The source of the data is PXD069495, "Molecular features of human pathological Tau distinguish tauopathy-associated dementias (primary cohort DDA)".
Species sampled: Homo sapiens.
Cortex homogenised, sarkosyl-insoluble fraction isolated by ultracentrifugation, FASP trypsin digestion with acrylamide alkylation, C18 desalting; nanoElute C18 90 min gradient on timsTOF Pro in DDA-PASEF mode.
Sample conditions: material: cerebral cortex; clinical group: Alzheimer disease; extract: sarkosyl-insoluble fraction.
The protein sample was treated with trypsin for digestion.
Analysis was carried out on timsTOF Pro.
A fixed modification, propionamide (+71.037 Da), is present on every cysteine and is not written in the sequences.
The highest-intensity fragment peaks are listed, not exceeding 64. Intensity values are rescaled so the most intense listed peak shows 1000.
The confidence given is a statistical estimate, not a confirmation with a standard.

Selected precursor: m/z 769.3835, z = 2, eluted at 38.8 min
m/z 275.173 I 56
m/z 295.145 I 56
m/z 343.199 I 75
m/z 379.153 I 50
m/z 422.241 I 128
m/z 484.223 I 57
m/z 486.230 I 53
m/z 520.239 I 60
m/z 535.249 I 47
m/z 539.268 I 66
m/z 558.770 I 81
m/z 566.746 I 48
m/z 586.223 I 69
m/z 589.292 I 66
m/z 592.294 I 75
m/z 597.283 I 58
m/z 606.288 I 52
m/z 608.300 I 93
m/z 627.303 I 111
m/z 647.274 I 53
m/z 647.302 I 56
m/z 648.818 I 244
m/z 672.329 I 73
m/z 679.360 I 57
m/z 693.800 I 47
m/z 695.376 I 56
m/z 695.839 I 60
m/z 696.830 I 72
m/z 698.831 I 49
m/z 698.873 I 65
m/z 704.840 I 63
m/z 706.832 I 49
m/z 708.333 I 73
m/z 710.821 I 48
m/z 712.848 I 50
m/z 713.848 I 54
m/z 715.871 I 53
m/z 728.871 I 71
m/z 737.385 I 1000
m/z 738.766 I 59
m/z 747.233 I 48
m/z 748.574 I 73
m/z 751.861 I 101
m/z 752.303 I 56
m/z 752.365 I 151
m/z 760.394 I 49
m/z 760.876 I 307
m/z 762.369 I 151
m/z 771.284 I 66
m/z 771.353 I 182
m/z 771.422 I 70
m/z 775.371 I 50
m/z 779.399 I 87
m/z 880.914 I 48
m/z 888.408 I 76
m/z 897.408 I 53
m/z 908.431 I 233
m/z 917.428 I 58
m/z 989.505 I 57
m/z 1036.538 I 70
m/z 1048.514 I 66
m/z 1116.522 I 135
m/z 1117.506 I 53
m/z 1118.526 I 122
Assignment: no peptide assigned
Neutral mass: 1536.752 Da